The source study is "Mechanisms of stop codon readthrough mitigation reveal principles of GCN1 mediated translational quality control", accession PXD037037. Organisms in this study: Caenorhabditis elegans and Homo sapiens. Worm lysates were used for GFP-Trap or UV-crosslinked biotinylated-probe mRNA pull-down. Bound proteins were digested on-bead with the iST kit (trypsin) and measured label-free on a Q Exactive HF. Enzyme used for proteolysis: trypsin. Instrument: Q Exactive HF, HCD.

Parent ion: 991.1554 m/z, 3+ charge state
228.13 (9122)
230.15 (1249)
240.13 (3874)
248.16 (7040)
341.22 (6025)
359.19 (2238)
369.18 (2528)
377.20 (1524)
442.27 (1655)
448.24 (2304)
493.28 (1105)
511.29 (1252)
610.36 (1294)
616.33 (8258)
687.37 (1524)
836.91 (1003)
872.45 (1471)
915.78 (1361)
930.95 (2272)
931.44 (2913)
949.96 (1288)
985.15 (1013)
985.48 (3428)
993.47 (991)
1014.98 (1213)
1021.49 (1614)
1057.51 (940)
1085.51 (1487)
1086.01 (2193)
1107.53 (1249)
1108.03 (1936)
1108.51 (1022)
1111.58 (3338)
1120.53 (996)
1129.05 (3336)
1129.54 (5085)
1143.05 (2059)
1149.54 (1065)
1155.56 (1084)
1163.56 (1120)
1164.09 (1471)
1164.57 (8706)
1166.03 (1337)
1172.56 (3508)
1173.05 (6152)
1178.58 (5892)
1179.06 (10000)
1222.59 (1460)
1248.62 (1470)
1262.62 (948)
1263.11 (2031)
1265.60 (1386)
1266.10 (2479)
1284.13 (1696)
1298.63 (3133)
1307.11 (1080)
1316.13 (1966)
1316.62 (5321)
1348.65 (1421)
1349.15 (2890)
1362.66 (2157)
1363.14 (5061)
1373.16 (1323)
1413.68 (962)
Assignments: no assignments
Matches: no peptide assigned